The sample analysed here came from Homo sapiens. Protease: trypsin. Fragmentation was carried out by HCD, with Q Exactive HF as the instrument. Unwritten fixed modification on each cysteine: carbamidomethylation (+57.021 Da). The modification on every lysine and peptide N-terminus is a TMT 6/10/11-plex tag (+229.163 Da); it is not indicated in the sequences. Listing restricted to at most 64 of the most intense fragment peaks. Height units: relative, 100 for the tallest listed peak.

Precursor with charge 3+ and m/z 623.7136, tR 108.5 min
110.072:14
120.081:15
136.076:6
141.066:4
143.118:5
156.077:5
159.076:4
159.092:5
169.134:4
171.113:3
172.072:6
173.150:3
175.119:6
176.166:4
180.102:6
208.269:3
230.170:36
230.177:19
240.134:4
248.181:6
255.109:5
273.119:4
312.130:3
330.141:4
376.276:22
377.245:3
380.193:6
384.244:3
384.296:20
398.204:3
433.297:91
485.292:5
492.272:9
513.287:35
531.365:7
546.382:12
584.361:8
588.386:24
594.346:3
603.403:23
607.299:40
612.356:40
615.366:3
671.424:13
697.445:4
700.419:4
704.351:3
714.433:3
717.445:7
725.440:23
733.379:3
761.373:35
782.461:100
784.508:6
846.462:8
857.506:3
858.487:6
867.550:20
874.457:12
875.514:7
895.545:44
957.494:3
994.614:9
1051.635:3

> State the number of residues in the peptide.
15 residues in total.

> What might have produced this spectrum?
PGEVLGLVGTNGIGK (confident)

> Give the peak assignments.
b6 at 782.461; y2 at 433.297; b7 at 895.545; b4 at 612.356; whole tag at 230.170; b3 at 513.287; b5 at 725.440; y4 at 603.403; y1 at 376.276; a7 at 867.550; y3 at 546.382; b8 at 994.614; a4 at 584.361; y5 at 717.445; y7 at 875.514; y7-NH3 at 858.487; int. NG at 172.072; int. LG-CO at 143.118; a3 at 485.292; int. GTN-H2O at 255.109; int. GTNG at 330.141; y5-NH3 at 700.419; int. GT-H2O at 141.066; int. GTN at 273.119; a5 at 697.445; int. GT at 159.076; b9 at 1051.635; y7-H2O at 857.506; int. LG at 171.113; b4-H2O at 594.346; b2 at 384.244

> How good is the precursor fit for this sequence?
The expected m/z is 623.7118, making the error +2.8 ppm.

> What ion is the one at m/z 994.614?
m/z 994.614: b8, the first 8 residues (PGEVLGLV), charge 1+.

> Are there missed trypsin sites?
There are none.

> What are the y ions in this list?
y1, y2, y3, y4, y5 and y7.